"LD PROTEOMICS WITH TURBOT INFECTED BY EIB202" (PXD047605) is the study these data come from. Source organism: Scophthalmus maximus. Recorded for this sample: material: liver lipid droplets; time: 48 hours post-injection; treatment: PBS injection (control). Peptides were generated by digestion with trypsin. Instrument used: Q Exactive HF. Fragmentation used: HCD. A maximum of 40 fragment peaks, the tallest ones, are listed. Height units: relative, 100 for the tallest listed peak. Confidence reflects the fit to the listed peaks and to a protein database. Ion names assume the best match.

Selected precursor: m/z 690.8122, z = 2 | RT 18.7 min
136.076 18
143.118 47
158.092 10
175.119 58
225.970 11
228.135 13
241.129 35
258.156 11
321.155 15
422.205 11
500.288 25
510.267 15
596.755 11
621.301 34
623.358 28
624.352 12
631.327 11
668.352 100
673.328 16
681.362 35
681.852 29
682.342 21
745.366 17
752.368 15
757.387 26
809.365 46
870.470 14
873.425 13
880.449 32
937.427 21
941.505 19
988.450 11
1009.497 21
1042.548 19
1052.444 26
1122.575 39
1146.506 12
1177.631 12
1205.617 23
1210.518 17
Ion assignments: 143.118 (a(2)), 158.092 (y(1)-NH3), 175.119 (y(1)), 228.135 (b(3)), 596.755 (y(11)-H2O++), 621.301 (y(5)), 745.366 (y(7)-CH4SO), 809.365 (y(7)), 873.425 (y(8)-CH4SO), 937.427 (y(8)), 988.450 (y(9)-CH4SO), 1052.444 (y(9)), 1210.518 (y(11))
Best hit: GIGTDQGMGEIM(+15.99)R
Confidence: high, 85%
Mods: oxidation on M12
Calculated monoisotopic mass: 1379.6173 Da
Mass error: -5.4 ppm
Explained intensity: 34%
Cleavages seen: 7 of 12
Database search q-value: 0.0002
Neutral mass: 1379.610 Da
Probably mixed in: TRLEQEIATYR, 2+, precursor 690.37. Ions: 258.156 (b(2)), 510.267 (y(4)), 757.387 (b(6)), 870.470 (b(7)), 880.449 (y(7)), 941.505 (b(8)), 1009.497 (y(8)), 1042.548 (b(9)), 1122.575 (y(9)), 1205.617 (b(10))